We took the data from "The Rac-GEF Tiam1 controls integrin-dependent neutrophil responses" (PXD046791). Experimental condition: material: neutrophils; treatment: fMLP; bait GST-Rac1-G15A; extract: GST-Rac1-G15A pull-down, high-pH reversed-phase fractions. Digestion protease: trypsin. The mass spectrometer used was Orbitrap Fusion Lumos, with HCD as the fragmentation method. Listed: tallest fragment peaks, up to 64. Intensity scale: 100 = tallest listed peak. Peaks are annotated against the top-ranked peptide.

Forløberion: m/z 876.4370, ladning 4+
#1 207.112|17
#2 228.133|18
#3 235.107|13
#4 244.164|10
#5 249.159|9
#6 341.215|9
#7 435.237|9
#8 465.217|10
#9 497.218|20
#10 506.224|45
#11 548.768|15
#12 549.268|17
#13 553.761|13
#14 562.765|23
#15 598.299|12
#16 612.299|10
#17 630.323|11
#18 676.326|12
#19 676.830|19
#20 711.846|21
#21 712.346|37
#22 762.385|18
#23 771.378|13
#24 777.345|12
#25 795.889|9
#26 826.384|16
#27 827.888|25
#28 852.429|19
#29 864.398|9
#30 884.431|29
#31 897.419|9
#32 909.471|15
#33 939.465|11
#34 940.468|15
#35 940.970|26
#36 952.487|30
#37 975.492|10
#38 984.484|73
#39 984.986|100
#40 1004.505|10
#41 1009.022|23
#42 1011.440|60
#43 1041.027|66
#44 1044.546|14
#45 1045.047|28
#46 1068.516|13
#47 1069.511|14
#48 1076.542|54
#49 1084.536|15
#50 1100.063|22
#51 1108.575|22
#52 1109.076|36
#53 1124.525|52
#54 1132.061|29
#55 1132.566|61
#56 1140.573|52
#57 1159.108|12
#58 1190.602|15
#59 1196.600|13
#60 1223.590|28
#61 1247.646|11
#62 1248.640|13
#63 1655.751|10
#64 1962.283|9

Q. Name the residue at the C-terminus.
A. R, arginine.

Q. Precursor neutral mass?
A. The calculation (m/z − 1.00728) × 4 returns 3501.719 Da.

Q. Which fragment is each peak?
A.
- y(3) +IM(ox)R, 435.24
- y(4) +Y, 598.30
- y(5) +N, 712.35
- y(6) +N, 826.38
- y(7) +L, 939.47
- y(8) +E, 1068.52
- y(9) +K, 1196.60
- y(13)^2, 827.89
- y(14)^2 +L, 884.43
- y(15)^2 +L, 940.97
- y(16)^2 +S, 984.48
- y(17)^2 +I, 1041.03
- y(18)^2 +A, 1076.54
- y(19)^2 +Q, 1140.57
- b(2) +FS, 235.11
- b(5) +ADK, 549.27
- b(8) +VDT, 864.40
- b(9) +M(ox), 1011.44
- b(9)^2, 506.22
- b(10) +I, 1124.53
- b(10)^2, 562.77
- b(11) +V, 1223.59
- b(11)^2, 612.30
- b(12)^2 +Q, 676.33
- b(13)^2 +A, 711.85
- y(6)-CH4SO, 762.39
- y(8)-CH4SO, 1004.51
- y(13)-CH4SO^2, 795.89
- y(14)-CH4SO^2, 852.43
- y(16)-CH4SO^2, 952.49
- y(17)-CH4SO^2, 1009.02
- y(18)-CH4SO^2, 1044.55
- y(19)-CH4SO^2, 1108.58
- y(19)-NH3^2, 1132.06
- b(6)-H2O, 630.32
- b(9)-H2O^2, 497.22
- b(10)-H2O^2, 553.76
- a(2), 207.11
- int(VQ), 228.13
- int(IVQ), 341.22
- b(12)^2 M+1, 676.83
- y(16)^2 M+1, 984.99
- y(18)-CH4SO^2 M+1, 1045.05
- y(8) M+1, 1069.51
- y(19)-CH4SO^2 M+1, 1109.08
- y(19)-NH3^2 M+1, 1132.57

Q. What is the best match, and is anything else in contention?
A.
* FSADKVDTM(ox)IVQAISLLDDLDKELNNYIM(ox)R [99%]

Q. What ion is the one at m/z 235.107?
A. Identity of m/z 235.107: b(2) - the first 2 residues (FS), charge 1+.

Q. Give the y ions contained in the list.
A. y3, y4, y5, y6, y7, y8, y9, y13, y14, y15, y16, y17, y18 and y19.

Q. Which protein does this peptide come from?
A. Nucleolar protein 58 (Nop58, Q6DFW4), residues 153 to 182.